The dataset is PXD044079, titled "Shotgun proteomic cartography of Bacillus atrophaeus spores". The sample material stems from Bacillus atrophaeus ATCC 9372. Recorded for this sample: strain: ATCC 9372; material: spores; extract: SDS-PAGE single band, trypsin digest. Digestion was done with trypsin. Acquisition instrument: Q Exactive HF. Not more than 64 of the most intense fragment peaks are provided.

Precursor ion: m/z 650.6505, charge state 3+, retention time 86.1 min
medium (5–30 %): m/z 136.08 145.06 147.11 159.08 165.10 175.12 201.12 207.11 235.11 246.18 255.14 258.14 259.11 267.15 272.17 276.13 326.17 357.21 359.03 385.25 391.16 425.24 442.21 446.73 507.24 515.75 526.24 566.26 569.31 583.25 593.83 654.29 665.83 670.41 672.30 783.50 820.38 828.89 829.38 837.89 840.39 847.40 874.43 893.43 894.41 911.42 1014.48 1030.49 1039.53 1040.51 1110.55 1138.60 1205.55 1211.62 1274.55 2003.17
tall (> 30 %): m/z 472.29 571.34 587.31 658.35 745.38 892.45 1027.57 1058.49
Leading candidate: SGLETNHTAFFSADSLPR (confident)
Molecular formula: C85H128N24O29; Theoretical neutral mass: 1948.9279 Da; Precursor mass error: +0.9 ppm; Intensity explained: 59%; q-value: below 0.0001; Taxon: Bacillus atrophaeus; Precursor neutral mass: 1948.930 Da
Peaks accounted for: b2 145.06 | int. SA 159.08 | y1 175.12 | int. SL 201.12 | int. FS-CO 207.11 | int. FS 235.11 | y2-NH3 255.14 | b3 258.14 | y2 272.17 | y3 385.25 | y8++ 446.73 | y4 472.29 | y5 587.31 | y6 658.35 | y12-H2O++ 665.83 | y7 745.38 | y15-H2O++ 837.89 | b8 840.39 | y8-H2O 874.43 | y8 892.45 | b9 911.42 | a10 1030.49 | y9 1039.53 | b10 1058.49 | y10 1110.55 | b11 1205.55 | y11 1211.62